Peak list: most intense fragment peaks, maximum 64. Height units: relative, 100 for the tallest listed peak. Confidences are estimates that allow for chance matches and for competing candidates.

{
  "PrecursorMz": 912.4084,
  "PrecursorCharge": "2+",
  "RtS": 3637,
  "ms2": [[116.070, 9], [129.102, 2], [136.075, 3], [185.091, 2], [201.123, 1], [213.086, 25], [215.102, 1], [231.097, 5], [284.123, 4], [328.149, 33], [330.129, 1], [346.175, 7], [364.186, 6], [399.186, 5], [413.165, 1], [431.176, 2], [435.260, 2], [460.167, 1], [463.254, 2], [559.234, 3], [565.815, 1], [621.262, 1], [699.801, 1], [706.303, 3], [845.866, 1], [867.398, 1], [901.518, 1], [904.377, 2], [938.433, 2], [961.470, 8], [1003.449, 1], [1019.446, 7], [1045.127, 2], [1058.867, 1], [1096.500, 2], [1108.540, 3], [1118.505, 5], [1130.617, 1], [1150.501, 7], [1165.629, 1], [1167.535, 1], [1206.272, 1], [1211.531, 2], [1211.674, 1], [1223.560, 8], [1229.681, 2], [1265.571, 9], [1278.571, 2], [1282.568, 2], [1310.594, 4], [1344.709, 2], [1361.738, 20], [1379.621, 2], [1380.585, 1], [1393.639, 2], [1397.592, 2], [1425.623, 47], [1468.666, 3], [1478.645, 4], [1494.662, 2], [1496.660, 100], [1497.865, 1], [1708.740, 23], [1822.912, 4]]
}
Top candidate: VDDTQFVRFDSDAPDP
Posterior probability: 0.99
Also possible: none
Formula: C79H114N20O30; Explained intensity: 76%; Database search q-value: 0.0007; Residues whose order the peaks leave open: V1-D2
Fragment matches: [(116.07, "y1"), (213.09, "y2-H2O"), (215.10, "b2"), (231.10, "y2"), (284.12, "int. DAP"), (328.15, "y3"), (330.13, "b3"), (399.19, "y4"), (413.17, "b4-H2O"), (431.18, "b4"), (460.17, "int. DDTQ"), (559.23, "b5"), (706.30, "b6"), (845.87, "b15-H2O²⁺"), (961.47, "b8"), (1019.45, "y9"), (1108.54, "b9"), (1118.51, "y10"), (1223.56, "b10"), (1265.57, "y11"), (1310.59, "b11"), (1393.64, "y12"), (1425.62, "b12"), (1468.67, "a13"), (1478.65, "b13-H2O"), (1496.66, "b13"), (1708.74, "b15")]

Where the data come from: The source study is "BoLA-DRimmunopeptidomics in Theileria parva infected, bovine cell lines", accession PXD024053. Material from Bos taurus was analysed. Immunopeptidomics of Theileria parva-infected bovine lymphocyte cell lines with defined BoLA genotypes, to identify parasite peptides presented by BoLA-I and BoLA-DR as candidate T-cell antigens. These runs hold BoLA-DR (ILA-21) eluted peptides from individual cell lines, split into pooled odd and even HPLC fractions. Digestion: none; peptides measured without protease treatment.